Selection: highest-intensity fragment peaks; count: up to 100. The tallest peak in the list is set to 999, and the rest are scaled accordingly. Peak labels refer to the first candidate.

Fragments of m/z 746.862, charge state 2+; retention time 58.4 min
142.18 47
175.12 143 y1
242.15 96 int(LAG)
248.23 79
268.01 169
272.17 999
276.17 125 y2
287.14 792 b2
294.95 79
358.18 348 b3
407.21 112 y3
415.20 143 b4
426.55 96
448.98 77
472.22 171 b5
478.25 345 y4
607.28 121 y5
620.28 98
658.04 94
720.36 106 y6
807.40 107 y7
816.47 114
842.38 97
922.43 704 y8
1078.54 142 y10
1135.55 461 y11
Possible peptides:
* (ac)-MLAGGVDSLEAMTR (99%)
Modifications: acetylation on the N-terminus; Molecular formula: C61H105N17O22S2; Monoisotopic mass: 1491.7062 Da; Explained intensity: 67%; Cleavages seen: 12 of 13; Organism: Homo sapiens; Measured neutral mass: 1491.709 Da

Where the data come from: Taxonomy: Homo sapiens. The fragments were produced by HCD.